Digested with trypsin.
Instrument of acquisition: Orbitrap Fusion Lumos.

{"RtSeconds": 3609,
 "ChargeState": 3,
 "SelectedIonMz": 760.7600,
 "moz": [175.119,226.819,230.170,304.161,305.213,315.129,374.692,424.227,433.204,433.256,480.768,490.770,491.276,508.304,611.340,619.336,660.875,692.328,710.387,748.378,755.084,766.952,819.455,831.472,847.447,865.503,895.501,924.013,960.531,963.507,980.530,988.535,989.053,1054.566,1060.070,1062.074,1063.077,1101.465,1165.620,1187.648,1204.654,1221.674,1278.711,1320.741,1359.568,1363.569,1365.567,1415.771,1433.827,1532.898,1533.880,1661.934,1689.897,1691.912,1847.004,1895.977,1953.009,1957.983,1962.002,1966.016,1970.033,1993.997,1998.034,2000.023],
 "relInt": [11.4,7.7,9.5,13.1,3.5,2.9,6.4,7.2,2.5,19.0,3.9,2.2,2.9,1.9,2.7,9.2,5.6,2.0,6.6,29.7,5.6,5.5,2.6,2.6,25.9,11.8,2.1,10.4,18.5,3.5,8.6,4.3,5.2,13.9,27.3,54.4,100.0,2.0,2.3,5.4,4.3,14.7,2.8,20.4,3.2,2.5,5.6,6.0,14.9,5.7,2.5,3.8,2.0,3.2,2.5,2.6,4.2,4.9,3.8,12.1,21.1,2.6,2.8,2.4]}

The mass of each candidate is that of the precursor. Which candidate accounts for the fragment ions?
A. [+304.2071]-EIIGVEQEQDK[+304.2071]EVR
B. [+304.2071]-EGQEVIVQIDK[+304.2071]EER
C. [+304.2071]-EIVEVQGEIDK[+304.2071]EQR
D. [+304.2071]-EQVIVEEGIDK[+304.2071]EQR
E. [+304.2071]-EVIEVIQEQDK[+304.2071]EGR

B ([+304.2071]-EGQEVIVQIDK[+304.2071]EER). Count of matched b and y ions: 3 for A, 27 for B, 6 for C, 4 for D and 4 for E.

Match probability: 99%
Assigned peaks: [(175.119, "y1 +R"), (304.161, "y2 +E"), (433.204, "y3 +E"), (865.503, "y4 +K[+304.2071]"), (433.256, "y4^2"), (980.530, "y5 +D"), (490.770, "y5^2"), (1221.674, "y7 +QI"), (611.340, "y7^2"), (1320.741, "y8 +V"), (660.875, "y8^2"), (1433.827, "y9 +I"), (1532.898, "y10 +V"), (766.952, "y10^2"), (1661.934, "y11 +E"), (831.472, "y11^2"), (895.501, "y12^2 +Q"), (1847.004, "y13 +G"), (924.013, "y13^2"), (491.276, "b2 +[+304.2071]-EG"), (619.336, "b3 +Q"), (748.378, "b4 +E"), (847.447, "b5 +V"), (960.531, "b6 +I"), (1187.648, "b8 +VQ"), (1415.771, "b10 +ID"), (989.053, "b12^2 +K[+304.2071]E"), (963.507, "y5-17"), (1204.654, "y7-17"), (819.455, "a5"), (755.084, "prec-17^3"), (315.129, "GQE internal"), (305.213, "intact tag")]